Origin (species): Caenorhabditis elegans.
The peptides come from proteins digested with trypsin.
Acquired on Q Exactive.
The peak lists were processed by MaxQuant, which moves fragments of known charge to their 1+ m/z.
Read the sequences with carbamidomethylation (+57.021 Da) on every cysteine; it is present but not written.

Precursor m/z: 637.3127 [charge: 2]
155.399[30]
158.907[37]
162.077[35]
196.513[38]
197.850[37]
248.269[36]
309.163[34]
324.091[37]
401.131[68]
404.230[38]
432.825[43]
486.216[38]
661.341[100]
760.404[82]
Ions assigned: y4 = 404.230; y6 +AW = 661.341; y7 +V = 760.404; b4 = 401.131
Match: (pyro)-QSSDIVAWASAR
Match confidence: 90%
Share of listed intensity explained: 44%
Backbone bonds with an ion: 4 of 11
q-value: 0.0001
From protein: Protein disulfide-isomerase A6 homolog (pdi-6, Q11067)
Position in protein: 260-271
Protein's organism: Caenorhabditis elegans
Precursor neutral mass: 1272.611 Da
Residues the ladder does not order: Q1-D4, A7-W8, A9-R12